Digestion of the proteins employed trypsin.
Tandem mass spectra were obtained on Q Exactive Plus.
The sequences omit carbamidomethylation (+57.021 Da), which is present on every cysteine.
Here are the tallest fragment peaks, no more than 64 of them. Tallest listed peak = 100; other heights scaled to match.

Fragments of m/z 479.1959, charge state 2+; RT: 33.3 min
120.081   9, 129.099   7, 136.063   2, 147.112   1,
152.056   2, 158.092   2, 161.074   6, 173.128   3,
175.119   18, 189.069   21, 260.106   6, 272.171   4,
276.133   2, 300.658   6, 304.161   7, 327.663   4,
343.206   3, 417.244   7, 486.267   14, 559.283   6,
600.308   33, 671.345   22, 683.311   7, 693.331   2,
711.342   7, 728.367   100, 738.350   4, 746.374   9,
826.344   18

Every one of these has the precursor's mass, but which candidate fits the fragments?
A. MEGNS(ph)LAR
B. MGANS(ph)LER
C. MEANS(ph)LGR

The answer is MGANS(ph)LER, option B.

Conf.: confident, 99%
Fragment assignments: 158.092 is y1-NH3, 161.074 is a2, 175.119 is y1, 189.069 is b2, 260.106 is b3, 300.658 is y5-H3PO4^2, 304.161 is y2, 417.244 is y3, 486.267 is y4-H3PO4, 600.308 is y5-H3PO4, 671.345 is y6-H3PO4, 728.367 is y7-H3PO4, 826.344 is y7